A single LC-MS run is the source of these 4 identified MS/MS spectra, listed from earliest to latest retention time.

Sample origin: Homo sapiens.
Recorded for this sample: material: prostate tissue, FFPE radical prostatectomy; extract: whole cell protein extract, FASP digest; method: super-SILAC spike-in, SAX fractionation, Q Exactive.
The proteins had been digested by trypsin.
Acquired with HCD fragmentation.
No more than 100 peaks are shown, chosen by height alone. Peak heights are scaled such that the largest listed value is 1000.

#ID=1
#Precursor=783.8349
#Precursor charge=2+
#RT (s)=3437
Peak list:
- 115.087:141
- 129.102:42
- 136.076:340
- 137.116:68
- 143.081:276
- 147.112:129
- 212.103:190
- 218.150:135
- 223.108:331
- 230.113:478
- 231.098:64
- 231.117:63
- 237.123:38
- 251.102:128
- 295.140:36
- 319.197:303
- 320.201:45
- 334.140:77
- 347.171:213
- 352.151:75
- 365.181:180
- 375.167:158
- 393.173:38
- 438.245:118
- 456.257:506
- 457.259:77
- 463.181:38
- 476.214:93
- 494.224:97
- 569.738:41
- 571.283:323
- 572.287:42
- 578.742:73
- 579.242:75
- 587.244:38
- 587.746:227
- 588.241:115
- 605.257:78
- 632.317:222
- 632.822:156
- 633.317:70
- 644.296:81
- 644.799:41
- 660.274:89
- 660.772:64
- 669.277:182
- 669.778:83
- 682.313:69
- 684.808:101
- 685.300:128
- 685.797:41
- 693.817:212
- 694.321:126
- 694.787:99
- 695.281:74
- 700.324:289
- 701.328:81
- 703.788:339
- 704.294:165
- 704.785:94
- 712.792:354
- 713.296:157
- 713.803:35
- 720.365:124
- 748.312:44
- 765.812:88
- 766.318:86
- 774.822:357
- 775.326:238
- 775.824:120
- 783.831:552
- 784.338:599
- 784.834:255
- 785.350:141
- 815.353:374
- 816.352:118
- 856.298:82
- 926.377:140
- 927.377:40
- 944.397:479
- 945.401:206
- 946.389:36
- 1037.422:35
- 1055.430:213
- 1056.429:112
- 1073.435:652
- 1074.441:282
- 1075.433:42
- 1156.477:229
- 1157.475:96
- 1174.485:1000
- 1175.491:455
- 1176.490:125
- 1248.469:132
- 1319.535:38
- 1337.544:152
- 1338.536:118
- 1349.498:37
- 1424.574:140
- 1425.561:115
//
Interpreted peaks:
a2	115.087
y1-H2O	129.102
immonium Y	136.076
b2	143.081
y1	147.112
b3-H2O	212.103
y2	218.150
SY-CO internal	223.108
b3	230.113
TE internal	231.098
b3 13C	231.117
SY internal	251.102
y3	319.197
y3 13C	320.201
SYT-H2O internal	334.140
SYT internal	352.151
a4	365.181
b4-H2O	375.167
b4	393.173
y4-H2O	438.245
y4	456.257
y4 13C	457.259
b5-H2O	476.214
b5	494.224
y5	571.283
y5 13C	572.287
y10-H2O²⁺	578.742
y10-H2O²⁺ 13C	579.242
y10²⁺	587.746
b6-H2O	605.257
y11-H2O²⁺	660.274
y11-H2O²⁺ 13C	660.772
y11²⁺	669.277
y11²⁺ 13C	669.778
y6-H2O	682.313
y6	700.324
y6 13C	701.328
y12-H2O²⁺	703.788
y12-H2O²⁺ 13C	704.294
y12²⁺	712.792
y12²⁺ 13C	713.296
y12²⁺ 13C2	713.803
y13²⁺	748.312
p-H2O²⁺	774.822
p-H2O²⁺ 13C	775.326
p-H2O²⁺ 13C2	775.824
p²⁺	783.831
p²⁺ 13C	784.338
p²⁺ 13C2	784.834
y7	815.353
y7 13C	816.352
y8-H2O	926.377
y8-H2O 13C	927.377
y8	944.397
y8 13C	945.401
y9-H2O	1055.430
y9-H2O 13C	1056.429
y9	1073.435
y9 13C	1074.441
y10-H2O	1156.477
y10-H2O 13C	1157.475
y10	1174.485
y10 13C	1175.491
y10 13C2	1176.490
b11	1248.469
y11-H2O	1319.535
y11	1337.544
y11 13C	1338.536
y12	1424.574
Likeliest peptide: AASYTEEDEN(deam)HTAK
Confidence in the match: 0.99
Alternatives: n/a
Precursor error: +4.5 ppm

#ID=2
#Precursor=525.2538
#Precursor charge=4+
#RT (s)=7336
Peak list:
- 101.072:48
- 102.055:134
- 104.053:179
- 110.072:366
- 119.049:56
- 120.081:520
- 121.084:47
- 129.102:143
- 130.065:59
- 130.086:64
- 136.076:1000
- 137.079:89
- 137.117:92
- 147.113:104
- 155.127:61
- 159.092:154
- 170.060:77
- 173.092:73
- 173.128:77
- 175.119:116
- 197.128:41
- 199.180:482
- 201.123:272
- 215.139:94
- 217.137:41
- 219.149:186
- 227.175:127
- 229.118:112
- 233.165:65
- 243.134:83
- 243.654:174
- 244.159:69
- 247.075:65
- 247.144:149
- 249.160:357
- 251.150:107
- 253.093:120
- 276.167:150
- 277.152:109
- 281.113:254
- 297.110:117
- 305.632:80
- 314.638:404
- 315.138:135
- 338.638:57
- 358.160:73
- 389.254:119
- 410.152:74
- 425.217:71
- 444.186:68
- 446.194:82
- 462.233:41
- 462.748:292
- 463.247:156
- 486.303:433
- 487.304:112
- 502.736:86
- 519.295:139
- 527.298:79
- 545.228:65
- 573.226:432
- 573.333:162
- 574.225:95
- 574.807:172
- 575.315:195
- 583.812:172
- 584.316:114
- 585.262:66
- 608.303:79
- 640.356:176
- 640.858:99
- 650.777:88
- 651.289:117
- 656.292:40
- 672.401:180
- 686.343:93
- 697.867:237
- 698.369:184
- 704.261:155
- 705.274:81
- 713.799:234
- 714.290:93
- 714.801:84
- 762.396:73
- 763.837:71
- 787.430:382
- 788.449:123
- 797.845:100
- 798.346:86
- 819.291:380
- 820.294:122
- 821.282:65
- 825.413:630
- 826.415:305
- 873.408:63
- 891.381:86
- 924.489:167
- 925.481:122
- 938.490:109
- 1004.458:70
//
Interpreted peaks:
immonium E	102.055
immonium M	104.053
immonium H	110.072
y1	175.119
y4²⁺	243.654
y2	276.167
DIE internal	358.160
y3	389.254
b7²⁺	410.152
b4	444.186
y8²⁺	462.748
y8²⁺ 13C	463.247
y4	486.303
y4 13C	487.304
y9²⁺	519.295
a5	545.228
b5	573.226
y5	573.333
b5 13C	574.225
y10-H2O²⁺	574.807
y10²⁺	583.812
y10²⁺ 13C	584.316
y11²⁺	640.356
y11²⁺ 13C	640.858
b11²⁺	656.292
y6	672.401
y12²⁺	697.867
y12²⁺ 13C	698.369
b6	704.261
b12-NH3²⁺	705.274
b12²⁺	713.799
y7	787.430
b14-H2O²⁺	797.845
b14-H2O²⁺ 13C	798.346
b7	819.291
b7 13C	820.294
y8	924.489
Likeliest peptide: N(deam)GRDEMDIELHDVSPITR
Confidence in the match: 0.99
Alternatives: n/a
Precursor error: +3.1 ppm

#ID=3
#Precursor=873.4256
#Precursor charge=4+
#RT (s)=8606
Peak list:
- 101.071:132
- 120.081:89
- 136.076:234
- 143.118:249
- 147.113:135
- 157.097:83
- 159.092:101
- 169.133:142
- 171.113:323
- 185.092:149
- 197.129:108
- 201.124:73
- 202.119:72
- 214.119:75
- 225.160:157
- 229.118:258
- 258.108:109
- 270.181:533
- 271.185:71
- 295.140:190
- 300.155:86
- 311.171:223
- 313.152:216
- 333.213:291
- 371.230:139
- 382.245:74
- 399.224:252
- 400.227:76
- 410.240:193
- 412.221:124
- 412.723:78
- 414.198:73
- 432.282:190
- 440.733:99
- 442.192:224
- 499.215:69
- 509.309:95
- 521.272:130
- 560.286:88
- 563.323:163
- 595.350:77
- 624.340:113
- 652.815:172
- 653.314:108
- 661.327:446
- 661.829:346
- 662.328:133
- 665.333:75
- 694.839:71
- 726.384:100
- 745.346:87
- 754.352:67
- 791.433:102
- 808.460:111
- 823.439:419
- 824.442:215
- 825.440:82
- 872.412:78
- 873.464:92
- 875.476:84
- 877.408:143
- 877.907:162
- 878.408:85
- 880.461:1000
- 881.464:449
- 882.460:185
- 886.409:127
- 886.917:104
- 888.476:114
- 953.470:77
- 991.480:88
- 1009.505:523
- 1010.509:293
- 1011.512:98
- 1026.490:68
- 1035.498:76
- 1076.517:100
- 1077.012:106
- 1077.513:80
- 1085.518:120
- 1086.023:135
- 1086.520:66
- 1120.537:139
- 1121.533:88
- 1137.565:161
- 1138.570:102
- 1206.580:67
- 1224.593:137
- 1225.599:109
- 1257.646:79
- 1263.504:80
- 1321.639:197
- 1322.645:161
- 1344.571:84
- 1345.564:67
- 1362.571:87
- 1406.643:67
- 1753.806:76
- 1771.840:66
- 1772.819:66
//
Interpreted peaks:
immonium Q	101.071
immonium Y	136.076
a2	143.118
y1	147.113
PS-CO internal	157.097
PV-CO internal	169.133
b2	171.113
PS internal	185.092
PV internal	197.129
TV internal	201.124
VN internal	214.119
VE internal	229.118
QE internal	258.108
b3	270.181
b3 13C	271.185
PSQ-H2O internal	295.140
PVN internal	311.171
PSQ internal	313.152
y3	333.213
a4	371.230
b4	399.224
b4 13C	400.227
PVNV internal	410.240
y7²⁺	412.221
y7²⁺ 13C	412.723
TPSQ internal	414.198
y4	432.282
y8²⁺	440.733
PSQE internal	442.192
PSQEG internal	499.215
PVNVV internal	509.309
y5	563.323
b6	595.350
y12-NH3²⁺	652.815
y12-NH3²⁺ 13C	653.314
y12²⁺	661.327
y12²⁺ 13C	661.829
y12²⁺ 13C2	662.328
y6	726.384
b8-NH3	791.433
b8	808.460
y7	823.439
y7 13C	824.442
y7 13C2	825.440
y8	880.461
y8 13C	881.464
y8 13C2	882.460
b19²⁺	953.470
y9	1009.505
y9 13C	1010.509
y9 13C2	1011.512
b20-NH3²⁺	1026.490
b21-H2O²⁺	1076.517
b21-H2O²⁺ 13C	1077.012
b21-H2O²⁺ 13C2	1077.513
b21²⁺	1085.518
b21²⁺ 13C	1086.023
b21²⁺ 13C2	1086.520
y11-H2O	1206.580
y11	1224.593
y11 13C	1225.599
y12	1321.639
y12 13C	1322.645
Likeliest peptide: GLVEPVNVVDN(deam)GDGTHTVTYTPSQEGPYMVSVK
Confidence in the match: 0.98
Alternatives: n/a
Precursor error: +3.5 ppm

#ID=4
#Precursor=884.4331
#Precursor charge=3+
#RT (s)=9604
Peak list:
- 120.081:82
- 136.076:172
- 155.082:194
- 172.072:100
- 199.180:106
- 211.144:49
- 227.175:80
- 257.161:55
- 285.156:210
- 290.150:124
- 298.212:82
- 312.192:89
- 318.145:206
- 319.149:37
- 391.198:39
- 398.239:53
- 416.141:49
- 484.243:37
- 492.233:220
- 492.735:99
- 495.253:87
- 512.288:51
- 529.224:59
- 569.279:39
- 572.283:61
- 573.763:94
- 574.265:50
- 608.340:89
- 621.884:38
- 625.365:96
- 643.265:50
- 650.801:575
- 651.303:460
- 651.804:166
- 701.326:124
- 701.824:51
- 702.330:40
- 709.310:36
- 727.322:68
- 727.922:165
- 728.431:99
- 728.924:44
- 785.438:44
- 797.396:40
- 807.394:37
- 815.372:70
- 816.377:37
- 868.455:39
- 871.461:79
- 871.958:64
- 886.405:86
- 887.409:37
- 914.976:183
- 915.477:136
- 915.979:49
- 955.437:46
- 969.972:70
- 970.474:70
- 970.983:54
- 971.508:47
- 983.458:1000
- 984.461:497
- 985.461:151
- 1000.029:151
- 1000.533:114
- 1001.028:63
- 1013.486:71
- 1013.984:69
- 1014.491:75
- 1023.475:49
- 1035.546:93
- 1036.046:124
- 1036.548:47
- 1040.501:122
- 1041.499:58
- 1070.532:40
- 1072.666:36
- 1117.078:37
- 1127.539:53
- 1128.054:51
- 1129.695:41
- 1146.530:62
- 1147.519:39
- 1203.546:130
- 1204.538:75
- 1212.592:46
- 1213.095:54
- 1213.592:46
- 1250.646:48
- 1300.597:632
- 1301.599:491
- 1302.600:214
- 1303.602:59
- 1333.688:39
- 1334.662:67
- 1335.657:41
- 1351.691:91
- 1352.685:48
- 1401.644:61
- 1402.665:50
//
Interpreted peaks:
immonium Y	136.076
PG internal	155.082
b2	172.072
IL-CO internal	199.180
PL internal	211.144
IL internal	227.175
a3	257.161
b3	285.156
PLT internal	312.192
PGY internal	318.145
PGY internal 13C	319.149
b4	398.239
y8²⁺	492.233
y8²⁺ 13C	492.735
b5-NH3	495.253
b5	512.288
y4	572.283
y9²⁺	573.763
y9²⁺ 13C	574.265
b6-NH3	608.340
b6	625.365
y11²⁺	650.801
y11²⁺ 13C	651.303
y11²⁺ 13C2	651.804
y5	701.326
y5 13C	702.330
y14-H2O²⁺	797.396
y6	815.372
y6 13C	816.377
b9	868.455
y7	886.405
y7 13C	887.409
y8	983.458
y8 13C	984.461
y8 13C2	985.461
b11-NH3	1023.475
b11	1040.501
b11 13C	1041.499
y9	1146.530
y10	1203.546
b13	1250.646
y11	1300.597
y11 13C	1301.599
y11 13C2	1302.600
y11 13C3	1303.602
b14-H2O	1333.688
b14-NH3	1334.662
b14-NH3 13C	1335.657
b14	1351.691
b14 13C	1352.685
y12	1401.644
Likeliest peptide: GNILNLN(deam)GAGDPLTPGYPANEYAYR
Confidence in the match: 0.99
Alternatives: n/a
Precursor error: +4.2 ppm